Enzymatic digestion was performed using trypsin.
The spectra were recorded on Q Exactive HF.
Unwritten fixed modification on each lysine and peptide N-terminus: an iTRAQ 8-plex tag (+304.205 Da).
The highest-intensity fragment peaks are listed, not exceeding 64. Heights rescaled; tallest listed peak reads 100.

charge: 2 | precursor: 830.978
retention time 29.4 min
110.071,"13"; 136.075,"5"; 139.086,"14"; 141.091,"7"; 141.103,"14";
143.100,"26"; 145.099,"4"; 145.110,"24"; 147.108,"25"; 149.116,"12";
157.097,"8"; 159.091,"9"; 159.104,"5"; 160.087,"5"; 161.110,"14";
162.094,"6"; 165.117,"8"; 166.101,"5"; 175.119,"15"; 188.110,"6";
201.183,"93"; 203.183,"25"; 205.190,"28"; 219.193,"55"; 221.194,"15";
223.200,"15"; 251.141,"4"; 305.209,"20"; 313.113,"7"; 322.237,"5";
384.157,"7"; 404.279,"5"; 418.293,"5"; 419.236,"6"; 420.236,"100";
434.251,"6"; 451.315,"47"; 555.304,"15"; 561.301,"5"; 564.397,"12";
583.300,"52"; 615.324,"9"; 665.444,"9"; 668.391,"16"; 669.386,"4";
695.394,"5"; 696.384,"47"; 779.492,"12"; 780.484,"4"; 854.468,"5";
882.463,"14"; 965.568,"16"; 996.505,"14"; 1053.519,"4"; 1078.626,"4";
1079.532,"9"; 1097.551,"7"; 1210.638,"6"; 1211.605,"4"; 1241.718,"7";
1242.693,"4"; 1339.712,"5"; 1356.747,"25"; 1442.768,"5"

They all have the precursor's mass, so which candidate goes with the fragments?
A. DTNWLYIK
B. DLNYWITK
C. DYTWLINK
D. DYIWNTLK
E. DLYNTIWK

Which one? D, DYIWNTLK. Totals of matched b and y ions: 6 for A, 6 for B, 5 for C, 13 for D and 6 for E.

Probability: 0.99
Fragment annotation: b1 at 420.236 | b2 at 583.300 | b3 at 696.384 | y1 at 451.315 | intact tag at 305.209 | y5 at 965.568 | a3 at 668.391 | a2 at 555.304 | b4 at 882.463 | b5 at 996.505 | y4 at 779.492 | y2 at 564.397 | b6-H2O at 1079.532 | y3 at 665.444 | Imm-W at 159.091 | y7 at 1241.718 | b6 at 1097.551 | b7 at 1210.638 | Imm-Y at 136.075 | a4 at 854.468